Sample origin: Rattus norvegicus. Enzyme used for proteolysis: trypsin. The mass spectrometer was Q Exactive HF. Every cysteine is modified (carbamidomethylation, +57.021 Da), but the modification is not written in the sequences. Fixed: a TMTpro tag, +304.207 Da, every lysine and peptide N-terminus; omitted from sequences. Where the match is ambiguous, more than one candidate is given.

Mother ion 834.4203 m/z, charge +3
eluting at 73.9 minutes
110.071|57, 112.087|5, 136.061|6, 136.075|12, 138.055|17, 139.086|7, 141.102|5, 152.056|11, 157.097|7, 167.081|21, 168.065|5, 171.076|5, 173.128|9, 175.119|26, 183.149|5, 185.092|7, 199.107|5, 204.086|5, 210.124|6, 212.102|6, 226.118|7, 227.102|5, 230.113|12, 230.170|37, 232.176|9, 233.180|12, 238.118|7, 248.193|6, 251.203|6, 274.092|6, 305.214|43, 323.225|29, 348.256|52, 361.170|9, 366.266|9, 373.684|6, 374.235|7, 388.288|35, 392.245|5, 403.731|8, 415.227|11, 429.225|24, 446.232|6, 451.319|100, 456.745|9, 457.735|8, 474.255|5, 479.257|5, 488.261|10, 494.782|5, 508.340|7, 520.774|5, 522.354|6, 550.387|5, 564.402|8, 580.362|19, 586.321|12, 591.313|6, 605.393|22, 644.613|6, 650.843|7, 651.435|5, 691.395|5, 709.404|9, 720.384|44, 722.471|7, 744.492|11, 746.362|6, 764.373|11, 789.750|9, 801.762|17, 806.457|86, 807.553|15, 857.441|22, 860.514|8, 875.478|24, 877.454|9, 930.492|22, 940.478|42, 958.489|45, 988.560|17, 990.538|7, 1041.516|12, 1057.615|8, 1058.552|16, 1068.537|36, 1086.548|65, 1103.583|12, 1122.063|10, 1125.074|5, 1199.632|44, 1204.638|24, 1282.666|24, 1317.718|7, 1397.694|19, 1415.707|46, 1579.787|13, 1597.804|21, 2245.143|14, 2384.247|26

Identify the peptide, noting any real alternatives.
VSGGDHTQLTDLS(ph)PEEK
Chance of being right: 95%

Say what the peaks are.
451.32,y1
806.46,y4
1086.55,b8
110.07,H immonium
1415.71,b11
958.49,b7
720.38,b5
1199.63,b9
305.21,cleaved tag
940.48,b7-H2O
1068.54,b8-H2O
429.23,b6²⁺
1282.67,b10-H2O
1204.64,y8-H3PO4
875.48,y5-H3PO4
857.44,b6
930.49,a7
1597.80,b13-H3PO4
580.36,y2
1397.69,b11-H2O
988.56,y6-H3PO4
801.76,parent-H3PO4³⁺
1058.55,a8
1103.58,y7-H3PO4
230.11,int. TQ
709.40,y3
403.73,y4²⁺
650.84,b10²⁺
1317.72,y9-H3PO4
591.31,b9-H2O²⁺
212.10,int. TQ-H2O
494.78,y6-H3PO4²⁺
227.10,int. PE
691.40,y3-H2O
199.11,int. PE-CO

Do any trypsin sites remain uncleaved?
No missed sites.